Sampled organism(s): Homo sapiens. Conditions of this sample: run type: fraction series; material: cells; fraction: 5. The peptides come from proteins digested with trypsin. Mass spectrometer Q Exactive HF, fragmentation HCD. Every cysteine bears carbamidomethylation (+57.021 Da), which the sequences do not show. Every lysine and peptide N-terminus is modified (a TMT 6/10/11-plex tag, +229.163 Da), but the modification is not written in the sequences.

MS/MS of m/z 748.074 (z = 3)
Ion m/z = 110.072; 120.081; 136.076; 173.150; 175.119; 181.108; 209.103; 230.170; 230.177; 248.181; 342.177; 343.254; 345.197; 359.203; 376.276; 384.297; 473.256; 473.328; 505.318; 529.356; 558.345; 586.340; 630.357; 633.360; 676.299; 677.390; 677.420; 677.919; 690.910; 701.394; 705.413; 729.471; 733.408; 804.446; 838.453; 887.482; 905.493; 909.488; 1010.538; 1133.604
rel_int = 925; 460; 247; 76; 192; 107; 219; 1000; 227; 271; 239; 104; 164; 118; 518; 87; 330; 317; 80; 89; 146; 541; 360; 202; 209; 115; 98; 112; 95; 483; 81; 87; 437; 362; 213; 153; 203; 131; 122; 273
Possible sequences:
1. DQLFATLDVTAHAGTLPSR, 99%
Calculated monoisotopic mass: 2241.1956 Da
Backbone bonds with an ion: 14 of 18
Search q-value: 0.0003
Species: Homo sapiens
Measured neutral mass: 2241.200 Da
Peak identities:
110.072	Imm-H
120.081	Imm-F
175.119	y1
181.108	internal AH-CO
209.103	internal AH
230.170	cleaved tag
342.177	y3-NH3
345.197	b1
359.203	y3
473.256	b2
558.345	a3
586.340	b3
630.357	y6
701.394	y7
705.413	a4
733.408	b4
804.446	b5
838.453	y8
887.482	b6-H2O
905.493	b6
909.488	y9
1010.538	y10
1133.604	b8